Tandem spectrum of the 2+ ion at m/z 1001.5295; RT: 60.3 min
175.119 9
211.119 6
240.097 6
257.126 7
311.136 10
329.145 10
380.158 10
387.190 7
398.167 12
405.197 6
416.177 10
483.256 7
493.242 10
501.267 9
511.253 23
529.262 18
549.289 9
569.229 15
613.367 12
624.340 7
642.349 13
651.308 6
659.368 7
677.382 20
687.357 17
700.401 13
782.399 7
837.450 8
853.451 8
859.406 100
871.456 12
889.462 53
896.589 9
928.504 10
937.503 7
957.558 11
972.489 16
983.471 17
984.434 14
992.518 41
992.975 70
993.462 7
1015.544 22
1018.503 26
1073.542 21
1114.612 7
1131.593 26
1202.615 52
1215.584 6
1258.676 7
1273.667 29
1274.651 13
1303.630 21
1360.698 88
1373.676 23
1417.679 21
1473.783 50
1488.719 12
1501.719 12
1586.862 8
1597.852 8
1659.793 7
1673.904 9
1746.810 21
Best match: unknown

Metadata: Species sampled: Homo sapiens. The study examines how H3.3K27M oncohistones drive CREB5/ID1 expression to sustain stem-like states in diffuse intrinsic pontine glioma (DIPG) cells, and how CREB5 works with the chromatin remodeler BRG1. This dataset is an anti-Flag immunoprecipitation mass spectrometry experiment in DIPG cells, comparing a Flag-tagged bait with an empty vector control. Proteins were cut into peptides with trypsin. Fragment spectra were generated by HCD and measured on Q Exactive HF.